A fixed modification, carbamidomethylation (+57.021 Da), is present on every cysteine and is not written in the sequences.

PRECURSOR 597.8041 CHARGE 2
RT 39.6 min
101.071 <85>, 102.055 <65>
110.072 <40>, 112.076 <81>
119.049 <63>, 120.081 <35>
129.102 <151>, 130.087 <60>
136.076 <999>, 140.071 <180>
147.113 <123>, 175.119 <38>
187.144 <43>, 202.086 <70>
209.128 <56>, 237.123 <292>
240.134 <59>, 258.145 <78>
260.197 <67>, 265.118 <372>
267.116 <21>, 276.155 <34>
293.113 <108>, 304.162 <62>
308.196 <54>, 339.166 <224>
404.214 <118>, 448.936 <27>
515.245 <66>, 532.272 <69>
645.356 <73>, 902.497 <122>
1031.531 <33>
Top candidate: YEGSLLQGAEK (0.99)
Precursor error: +0.7 ppm; Matched intensity: 64%; Backbone bonds with an ion: 7 of 10; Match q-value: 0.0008; Observed mass: 1193.594 Da; Order taken from the database: G3-L5, G8-A9
Fragment matches: imm(Q) (101.071) | imm(E) (102.055) | y1-H2O+ (129.102) | y1-NH3+ (130.087) | imm(Y) (136.076) | y1+ (147.113) | y2-H2O+ (258.145) | a2+ (265.118) | y2+ (276.155) | b2+ (293.113) | y4+ (404.214) | y5-NH3+ (515.245) | y5+ (532.272) | y6+ (645.356) | y9+ (902.497) | y10+ (1031.531)

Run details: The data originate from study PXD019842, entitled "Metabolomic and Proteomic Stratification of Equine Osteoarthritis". The sample was sourced from Equus caballus. Sample details: material: synovial fluid; extract: ProteoMiner depleted. Protein digestion was performed with trypsin. The instrument used was Q Exactive.